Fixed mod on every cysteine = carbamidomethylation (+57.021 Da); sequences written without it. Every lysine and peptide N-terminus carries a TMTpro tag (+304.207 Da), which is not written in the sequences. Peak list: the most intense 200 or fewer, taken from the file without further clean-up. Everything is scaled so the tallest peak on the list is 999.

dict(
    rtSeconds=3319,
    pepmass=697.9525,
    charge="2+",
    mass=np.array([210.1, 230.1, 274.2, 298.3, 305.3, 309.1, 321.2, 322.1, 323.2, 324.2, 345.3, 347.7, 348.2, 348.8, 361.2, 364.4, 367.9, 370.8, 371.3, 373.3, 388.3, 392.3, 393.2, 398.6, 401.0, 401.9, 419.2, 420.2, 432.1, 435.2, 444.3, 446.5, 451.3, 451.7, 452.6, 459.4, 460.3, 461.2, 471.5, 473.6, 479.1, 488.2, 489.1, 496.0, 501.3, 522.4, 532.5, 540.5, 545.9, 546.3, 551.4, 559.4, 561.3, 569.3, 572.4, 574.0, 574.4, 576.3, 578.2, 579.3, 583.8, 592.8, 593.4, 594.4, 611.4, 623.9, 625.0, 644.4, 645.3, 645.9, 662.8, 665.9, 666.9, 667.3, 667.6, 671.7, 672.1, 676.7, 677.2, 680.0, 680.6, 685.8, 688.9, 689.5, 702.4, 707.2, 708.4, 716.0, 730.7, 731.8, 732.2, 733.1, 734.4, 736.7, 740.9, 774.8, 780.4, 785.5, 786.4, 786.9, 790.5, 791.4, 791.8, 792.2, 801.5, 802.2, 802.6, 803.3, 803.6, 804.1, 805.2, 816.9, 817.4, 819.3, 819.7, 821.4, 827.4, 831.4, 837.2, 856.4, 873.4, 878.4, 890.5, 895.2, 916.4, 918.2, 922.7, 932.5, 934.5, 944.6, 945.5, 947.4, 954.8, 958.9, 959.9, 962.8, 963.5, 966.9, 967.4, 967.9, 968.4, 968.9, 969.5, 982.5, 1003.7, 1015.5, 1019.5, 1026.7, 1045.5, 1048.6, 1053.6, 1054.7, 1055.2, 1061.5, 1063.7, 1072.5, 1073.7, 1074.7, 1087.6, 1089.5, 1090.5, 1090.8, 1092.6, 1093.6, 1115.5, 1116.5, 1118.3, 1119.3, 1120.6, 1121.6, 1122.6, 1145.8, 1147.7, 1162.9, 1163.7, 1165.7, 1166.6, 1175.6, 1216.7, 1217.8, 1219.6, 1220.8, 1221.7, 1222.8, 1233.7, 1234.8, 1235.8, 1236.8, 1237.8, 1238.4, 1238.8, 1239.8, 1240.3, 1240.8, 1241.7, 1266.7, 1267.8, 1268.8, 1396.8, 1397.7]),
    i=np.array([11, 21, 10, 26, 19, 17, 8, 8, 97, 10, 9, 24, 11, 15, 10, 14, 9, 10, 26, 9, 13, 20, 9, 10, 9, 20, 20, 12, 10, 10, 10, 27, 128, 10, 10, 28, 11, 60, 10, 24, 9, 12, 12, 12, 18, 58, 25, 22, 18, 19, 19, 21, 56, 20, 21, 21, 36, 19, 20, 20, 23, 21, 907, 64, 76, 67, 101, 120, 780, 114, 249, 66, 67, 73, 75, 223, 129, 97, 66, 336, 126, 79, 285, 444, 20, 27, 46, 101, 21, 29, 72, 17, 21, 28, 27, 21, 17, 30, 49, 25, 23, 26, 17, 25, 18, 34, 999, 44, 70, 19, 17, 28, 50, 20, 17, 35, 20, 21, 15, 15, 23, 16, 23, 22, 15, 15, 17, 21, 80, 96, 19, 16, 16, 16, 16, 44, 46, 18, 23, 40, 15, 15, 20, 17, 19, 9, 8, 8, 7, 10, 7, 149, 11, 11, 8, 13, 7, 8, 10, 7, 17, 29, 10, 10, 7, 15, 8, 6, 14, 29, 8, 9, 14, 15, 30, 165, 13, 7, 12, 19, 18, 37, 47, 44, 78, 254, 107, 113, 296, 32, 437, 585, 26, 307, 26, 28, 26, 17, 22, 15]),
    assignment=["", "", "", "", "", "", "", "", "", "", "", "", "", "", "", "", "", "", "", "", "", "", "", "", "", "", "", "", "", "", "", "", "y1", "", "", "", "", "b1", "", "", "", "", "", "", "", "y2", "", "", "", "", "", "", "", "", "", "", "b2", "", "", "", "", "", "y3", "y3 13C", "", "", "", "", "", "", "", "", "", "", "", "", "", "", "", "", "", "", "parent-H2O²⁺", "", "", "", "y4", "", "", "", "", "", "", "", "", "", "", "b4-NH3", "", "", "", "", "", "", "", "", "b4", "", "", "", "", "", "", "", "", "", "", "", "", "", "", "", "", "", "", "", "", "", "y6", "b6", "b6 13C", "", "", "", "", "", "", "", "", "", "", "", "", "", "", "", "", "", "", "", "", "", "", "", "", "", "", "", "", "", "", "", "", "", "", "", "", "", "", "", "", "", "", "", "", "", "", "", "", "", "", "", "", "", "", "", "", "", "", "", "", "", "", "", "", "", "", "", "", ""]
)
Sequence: RLIDAAK (secure, 99%)
Elemental formula: C50[13C]14H113N13[15N]4O16
Monoisotopic mass: 1393.8902 Da
Matched intensity: 24%
Bonds covered: 6 of 6
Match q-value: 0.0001
Precursor neutral mass: 1393.890 Da
Order taken from the database: none

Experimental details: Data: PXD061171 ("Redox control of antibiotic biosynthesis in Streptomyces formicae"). The specimen is from Streptomyces formicae. For digestion, trypsin was used. The fragmentation method was CID, and the measurements were made on Orbitrap Eclipse. The fragment scans are low resolution (about ±0.5 m/z).